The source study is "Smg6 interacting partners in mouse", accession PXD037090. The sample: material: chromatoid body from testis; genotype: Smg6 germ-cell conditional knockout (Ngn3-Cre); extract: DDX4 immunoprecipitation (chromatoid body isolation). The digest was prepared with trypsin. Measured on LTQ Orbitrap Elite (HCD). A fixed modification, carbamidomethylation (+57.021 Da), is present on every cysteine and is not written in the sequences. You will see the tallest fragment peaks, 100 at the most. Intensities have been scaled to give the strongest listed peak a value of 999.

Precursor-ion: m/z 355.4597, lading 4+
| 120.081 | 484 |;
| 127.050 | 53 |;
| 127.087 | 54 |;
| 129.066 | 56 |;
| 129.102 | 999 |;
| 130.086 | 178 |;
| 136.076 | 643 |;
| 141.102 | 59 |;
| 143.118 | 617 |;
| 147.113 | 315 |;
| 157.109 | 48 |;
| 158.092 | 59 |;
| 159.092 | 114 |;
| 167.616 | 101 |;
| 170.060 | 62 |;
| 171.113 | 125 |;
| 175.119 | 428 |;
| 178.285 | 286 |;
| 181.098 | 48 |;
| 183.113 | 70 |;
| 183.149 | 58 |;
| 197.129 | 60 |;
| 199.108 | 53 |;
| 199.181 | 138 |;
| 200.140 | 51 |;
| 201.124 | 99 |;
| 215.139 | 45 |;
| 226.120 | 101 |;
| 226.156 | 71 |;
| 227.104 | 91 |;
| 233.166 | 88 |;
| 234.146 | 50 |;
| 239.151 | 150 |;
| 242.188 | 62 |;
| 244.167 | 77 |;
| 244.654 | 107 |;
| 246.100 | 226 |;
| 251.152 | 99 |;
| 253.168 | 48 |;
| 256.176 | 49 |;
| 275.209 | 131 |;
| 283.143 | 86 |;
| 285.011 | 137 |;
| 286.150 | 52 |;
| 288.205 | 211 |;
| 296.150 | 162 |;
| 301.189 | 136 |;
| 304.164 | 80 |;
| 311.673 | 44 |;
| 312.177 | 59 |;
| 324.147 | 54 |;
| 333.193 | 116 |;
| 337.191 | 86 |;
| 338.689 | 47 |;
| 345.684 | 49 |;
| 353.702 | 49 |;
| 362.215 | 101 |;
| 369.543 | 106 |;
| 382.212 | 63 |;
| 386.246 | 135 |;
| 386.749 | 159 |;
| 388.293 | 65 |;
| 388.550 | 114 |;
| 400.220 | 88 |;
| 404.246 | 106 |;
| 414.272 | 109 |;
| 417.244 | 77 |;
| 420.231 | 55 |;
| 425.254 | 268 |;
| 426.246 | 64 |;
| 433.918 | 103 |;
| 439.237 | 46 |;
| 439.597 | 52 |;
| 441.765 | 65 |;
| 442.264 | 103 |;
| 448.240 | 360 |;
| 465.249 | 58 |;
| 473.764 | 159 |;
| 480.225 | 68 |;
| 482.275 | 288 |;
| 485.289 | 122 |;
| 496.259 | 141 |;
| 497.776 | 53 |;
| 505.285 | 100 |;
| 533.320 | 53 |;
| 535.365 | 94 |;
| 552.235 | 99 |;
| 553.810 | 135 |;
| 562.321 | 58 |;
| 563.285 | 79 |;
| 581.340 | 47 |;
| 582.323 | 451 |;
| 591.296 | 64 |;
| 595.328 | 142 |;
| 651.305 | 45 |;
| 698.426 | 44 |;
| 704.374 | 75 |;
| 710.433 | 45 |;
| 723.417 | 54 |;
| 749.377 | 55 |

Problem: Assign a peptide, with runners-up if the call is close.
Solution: KLHNDLYFIKK [0.99]

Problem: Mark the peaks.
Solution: 129.102: y1-H2O, 136.076: Imm-Y, 120.081: Imm-F, 147.113: y1, 130.086: y1-NH3, 296.150: b5-NH3²⁺, 275.209: y2, 362.215: b3-NH3, 535.365: y4, 704.374: b6-NH3, 388.293: y3, 591.296: b5-NH3, 382.212: b9³⁺, 242.188: b2, 127.087: b3³⁺, 698.426: y5

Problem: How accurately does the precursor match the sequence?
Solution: Referenced to the computed m/z of 355.4593, the error is +1.1 ppm.